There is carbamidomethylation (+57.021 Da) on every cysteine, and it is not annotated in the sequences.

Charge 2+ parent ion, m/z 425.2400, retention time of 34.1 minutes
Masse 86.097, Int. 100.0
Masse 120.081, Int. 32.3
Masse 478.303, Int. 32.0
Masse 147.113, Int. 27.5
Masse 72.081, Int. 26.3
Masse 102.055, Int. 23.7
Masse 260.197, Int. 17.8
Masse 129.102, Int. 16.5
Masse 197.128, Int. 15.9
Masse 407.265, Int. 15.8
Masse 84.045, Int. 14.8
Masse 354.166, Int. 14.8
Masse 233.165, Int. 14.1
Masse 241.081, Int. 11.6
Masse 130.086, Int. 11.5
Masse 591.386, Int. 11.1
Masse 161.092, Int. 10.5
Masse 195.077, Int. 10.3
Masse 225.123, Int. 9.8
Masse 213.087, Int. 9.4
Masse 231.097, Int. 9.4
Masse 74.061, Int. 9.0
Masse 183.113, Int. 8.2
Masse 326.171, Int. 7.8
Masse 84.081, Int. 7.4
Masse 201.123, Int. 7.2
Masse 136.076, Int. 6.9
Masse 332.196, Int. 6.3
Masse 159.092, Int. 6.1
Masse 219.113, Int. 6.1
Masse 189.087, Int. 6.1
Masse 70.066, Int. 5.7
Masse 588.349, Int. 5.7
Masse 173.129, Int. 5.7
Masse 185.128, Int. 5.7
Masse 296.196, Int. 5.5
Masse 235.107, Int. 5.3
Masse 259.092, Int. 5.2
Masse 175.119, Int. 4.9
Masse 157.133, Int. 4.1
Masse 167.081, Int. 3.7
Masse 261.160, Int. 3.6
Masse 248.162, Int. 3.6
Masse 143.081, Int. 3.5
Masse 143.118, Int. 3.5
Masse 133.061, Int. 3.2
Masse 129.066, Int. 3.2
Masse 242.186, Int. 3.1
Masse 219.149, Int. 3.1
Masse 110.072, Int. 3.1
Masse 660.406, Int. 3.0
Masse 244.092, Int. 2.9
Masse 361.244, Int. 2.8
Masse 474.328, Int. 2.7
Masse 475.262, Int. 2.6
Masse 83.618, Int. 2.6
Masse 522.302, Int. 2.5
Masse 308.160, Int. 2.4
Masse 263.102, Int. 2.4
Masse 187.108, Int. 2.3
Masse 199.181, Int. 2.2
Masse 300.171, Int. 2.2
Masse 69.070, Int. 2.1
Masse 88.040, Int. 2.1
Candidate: EEIAFIK (likely); EEIAFLK (unlikely)
What each peak is, taking the likeliest candidate: 84.045: E-H2O immonium, 84.081: K-NH3 immonium, 86.097: L/I immonium, 102.055: a1, 120.081: F immonium, 129.102: y1-H2O, 130.086: y1-NH3, 147.113: y1, 157.133: internal-IA-CO, 185.128: internal-IA, 219.113: internal-AF, 231.097: a2, 233.165: internal-FI-CO, 241.081: b2-H2O, 242.186: y2-H2O, 259.092: b2, 260.197: y2, 261.160: internal-FI, 296.196: y5 2+, 332.196: internal-IAF, 354.166: b3-H2O, 407.265: y3, 478.303: y4, 591.386: y5

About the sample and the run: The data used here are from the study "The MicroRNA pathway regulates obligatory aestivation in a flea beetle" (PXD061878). The material is from Psylliodes chrysocephalus. Conditions of this sample: material: whole body, adult females (pool of 4). enzyme=trypsin. Run on Q Exactive, fragmented with HCD.